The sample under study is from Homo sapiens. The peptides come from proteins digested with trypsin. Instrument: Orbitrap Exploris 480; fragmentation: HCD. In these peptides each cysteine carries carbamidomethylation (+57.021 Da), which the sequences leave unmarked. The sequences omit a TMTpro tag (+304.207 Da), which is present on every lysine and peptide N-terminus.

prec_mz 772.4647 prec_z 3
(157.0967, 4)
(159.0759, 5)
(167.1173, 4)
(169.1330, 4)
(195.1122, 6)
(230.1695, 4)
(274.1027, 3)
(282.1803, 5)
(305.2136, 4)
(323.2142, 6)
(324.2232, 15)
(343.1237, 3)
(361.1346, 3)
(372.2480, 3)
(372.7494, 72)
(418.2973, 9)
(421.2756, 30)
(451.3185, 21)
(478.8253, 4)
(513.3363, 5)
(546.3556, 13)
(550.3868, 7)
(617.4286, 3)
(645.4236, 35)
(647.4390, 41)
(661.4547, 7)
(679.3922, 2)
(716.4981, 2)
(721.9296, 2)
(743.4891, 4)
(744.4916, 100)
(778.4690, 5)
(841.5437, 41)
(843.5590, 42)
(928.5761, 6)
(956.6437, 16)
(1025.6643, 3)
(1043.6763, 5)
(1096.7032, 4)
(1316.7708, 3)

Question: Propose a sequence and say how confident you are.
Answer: IQVVVLSASDASPPPVK (99%)

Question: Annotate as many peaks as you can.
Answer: 159.08: internal SA; 167.12: internal PP-CO; 195.11: internal PP; 274.10: internal ASD; 305.21: whole tag; 324.22: y3++; 361.13: internal SASD; 372.75: y4++; 418.30: b1; 421.28: y5++; 451.32: y1; 546.36: b2; 550.39: y2; 617.43: a3; 645.42: b3; 647.44: y3; 716.50: a4; 744.49: b4; 841.54: y5; 843.56: b5; 928.58: y6; 956.64: b6; 1025.66: b7-H2O; 1043.68: b7; 1096.70: b8-H2O; 1316.77: b10

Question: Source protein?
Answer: Basement membrane-specific heparan sulfate proteoglycan core protein (HSPG2, P98160), residues 2038 to 2054.

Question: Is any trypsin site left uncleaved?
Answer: There are none.

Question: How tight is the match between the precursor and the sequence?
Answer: Calculated m/z 772.4659 implies an error of -1.5 ppm.

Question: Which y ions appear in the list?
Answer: y1, y2, y3, y4, y5 and y6.